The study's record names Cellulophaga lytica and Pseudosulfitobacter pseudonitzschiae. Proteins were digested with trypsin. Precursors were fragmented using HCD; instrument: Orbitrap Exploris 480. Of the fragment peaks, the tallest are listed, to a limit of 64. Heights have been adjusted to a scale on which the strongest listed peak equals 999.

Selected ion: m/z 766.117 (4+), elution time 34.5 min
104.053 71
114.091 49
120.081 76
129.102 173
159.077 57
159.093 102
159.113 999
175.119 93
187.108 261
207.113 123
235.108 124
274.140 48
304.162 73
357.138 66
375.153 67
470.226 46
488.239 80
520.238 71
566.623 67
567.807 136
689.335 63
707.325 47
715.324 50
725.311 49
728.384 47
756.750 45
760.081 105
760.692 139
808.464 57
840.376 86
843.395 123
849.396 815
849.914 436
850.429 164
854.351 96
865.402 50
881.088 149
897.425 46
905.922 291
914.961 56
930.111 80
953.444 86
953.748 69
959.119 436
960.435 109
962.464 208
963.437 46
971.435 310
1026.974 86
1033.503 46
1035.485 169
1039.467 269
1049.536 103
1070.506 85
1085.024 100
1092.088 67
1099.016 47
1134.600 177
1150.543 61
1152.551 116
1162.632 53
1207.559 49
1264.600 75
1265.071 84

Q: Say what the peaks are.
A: 175.119 = y_1; 304.162 = y_2; 725.311 = y_5; 854.351 = y_6; 1039.467 = y_8; 520.238 = y_8^2; 1152.551 = y_9; 865.402 = y_13^2; 971.435 = y_15^2; 1035.485 = y_16^2; 1085.024 = y_17^2; 1150.543 = y_18^2; 1207.559 = y_19^2; 1264.600 = y_20^2; 843.395 = y_20^3; 881.088 = y_21^3; 930.111 = y_22^3; 959.119 = y_23^3; 187.108 = b_2; 274.140 = b_3; 1026.974 = y_16-NH3^2; 159.113 = a_2; 207.113 = internal SF-CO; 235.108 = internal SF; 104.053 = imm. M; 120.081 = imm. F; 159.093 = imm. W

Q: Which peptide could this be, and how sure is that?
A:
1. SVSFINNMVKPDYNNWIGKEEYEER | secure, 99%

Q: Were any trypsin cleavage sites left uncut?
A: Missed cleavage count: 1; located after K19.

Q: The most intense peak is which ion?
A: At m/z 159.113: a_2, corresponding to the first 2 residues (SV), charge 1+, minus CO.

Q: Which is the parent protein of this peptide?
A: Uncharacterized protein (Celly_1185, F0RG47, Cellulophaga lytica), residues 191 to 215.